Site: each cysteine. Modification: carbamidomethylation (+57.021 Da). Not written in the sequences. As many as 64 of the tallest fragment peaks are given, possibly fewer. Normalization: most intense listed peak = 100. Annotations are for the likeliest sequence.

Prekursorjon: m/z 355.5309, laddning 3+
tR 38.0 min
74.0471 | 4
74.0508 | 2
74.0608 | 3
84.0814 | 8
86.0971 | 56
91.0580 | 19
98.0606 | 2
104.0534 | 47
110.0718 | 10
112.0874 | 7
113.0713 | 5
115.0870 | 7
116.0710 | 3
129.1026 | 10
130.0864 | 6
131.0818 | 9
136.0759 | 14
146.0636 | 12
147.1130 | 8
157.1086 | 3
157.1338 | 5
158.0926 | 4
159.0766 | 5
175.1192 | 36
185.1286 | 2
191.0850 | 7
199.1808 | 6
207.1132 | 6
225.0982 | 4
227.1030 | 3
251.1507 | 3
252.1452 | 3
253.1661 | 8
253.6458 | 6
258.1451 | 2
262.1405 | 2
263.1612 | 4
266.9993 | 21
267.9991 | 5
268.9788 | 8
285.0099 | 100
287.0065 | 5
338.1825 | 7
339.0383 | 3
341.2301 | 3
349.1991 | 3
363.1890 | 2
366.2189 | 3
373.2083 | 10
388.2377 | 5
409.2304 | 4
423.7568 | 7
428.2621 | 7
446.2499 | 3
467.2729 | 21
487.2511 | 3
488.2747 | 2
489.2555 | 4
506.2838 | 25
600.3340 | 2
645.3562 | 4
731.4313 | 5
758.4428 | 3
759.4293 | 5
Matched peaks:
- 86.0971: L/I immonium
- 104.0534: M immonium
- 175.1192: y(1)
- 506.2838: y(4)
- 467.2729: y(8)^2
- 110.0718: H immonium
- 112.0874: R-NH3 immonium
- 428.2621: internal-SALR
- 423.7568: y(7)^2
- 191.0850: a(2)
- 253.6458: y(4)^2
- 388.2377: y(6)^2
- 409.2304: y(3)
- 158.0926: y(1)-NH3
- 645.3562: y(5)-NH3
- 489.2555: y(4)-NH3
- 157.1086: y(1)-H2O
- 758.4428: y(6)-NH3
- 341.2301: internal-ALR
- 488.2747: y(4)-H2O
Best candidate: MSALRPPHR (almost certain, 99%)
Bond coverage: 6 of 8 | Protein: DEAD-box ATP-dependent RNA helicase CshA (cshA, Q99SH6) | Neutral mass: 1063.571 Da | Order not fixed by the main ion series: L4-R5, P7-H8

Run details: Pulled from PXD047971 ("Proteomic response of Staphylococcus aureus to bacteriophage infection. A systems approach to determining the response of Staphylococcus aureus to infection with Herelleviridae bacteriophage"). The sample was sourced from Staphylococcus aureus. Experimental condition: strain: SA191REV (sequence type 239); material: cells; medium: LB. Digestion protease: trypsin. Instrument: Q Exactive HF.